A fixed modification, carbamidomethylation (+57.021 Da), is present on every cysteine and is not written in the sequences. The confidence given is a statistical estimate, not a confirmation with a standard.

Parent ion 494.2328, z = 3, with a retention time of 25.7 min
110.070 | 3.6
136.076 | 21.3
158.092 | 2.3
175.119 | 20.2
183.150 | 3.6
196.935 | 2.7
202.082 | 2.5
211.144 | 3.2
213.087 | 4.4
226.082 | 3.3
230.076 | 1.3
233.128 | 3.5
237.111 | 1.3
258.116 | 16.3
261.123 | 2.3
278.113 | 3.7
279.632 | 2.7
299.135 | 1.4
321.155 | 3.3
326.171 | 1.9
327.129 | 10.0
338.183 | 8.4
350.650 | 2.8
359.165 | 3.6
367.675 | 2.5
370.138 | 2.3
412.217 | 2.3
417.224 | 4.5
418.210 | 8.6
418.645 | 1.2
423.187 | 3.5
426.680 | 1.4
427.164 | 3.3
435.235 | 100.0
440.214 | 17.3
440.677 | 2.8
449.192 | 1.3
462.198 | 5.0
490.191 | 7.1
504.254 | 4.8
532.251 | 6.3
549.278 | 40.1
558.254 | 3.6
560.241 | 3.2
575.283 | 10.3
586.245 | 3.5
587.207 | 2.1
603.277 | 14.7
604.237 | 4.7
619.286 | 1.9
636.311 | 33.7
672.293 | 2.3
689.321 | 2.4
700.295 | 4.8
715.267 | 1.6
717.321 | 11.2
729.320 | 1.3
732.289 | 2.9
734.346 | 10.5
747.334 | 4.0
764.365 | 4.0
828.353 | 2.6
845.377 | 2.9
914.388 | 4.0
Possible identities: {"LPDNYNQSNPYR": "almost certain, 98%"}
Mods: none | Precursor error: +1.6 ppm | Order not shown by the fragments: L1-P2
Fragment annotation: Y immonium = 136.076 | y1-NH3 = 158.092 | y1 = 175.119 | a2 = 183.150 | int SN = 202.082 | b2 = 211.144 | int PD = 213.087 | int DN = 230.076 | int PY-CO = 233.128 | int PY = 261.123 | int NY = 278.113 | int SNP = 299.135 | y2-NH3 = 321.155 | b3 = 326.171 | int PDN = 327.129 | y2 = 338.183 | a4 = 412.217 | y3-H2O = 417.224 | y3-NH3 = 418.210 | b4-NH3 = 423.187 | y3 = 435.235 | b4 = 440.214 | int SNPY = 462.198 | int PDNY = 490.191 | y4-NH3 = 532.251 | y4 = 549.278 | a5 = 575.283 | b5-NH3 = 586.245 | b5 = 603.277 | int PDNYN = 604.237 | y5-NH3 = 619.286 | y5 = 636.311 | a6 = 689.321 | b6-NH3 = 700.295 | b6 = 717.321 | int PDNYNQ = 732.289 | y6 = 764.365 | b7-NH3 = 828.353 | b7 = 845.377

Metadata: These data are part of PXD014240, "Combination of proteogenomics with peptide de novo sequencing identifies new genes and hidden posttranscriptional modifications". Sample: Sordaria macrospora. Experimental condition: strain: R19027 (wild type); genotype: wild type; genome: PRJNA391581; material: mycelium; time: 7 days; medium: BMM liquid medium; method: trypsin digestion, pH 8. Digestion protease: trypsin.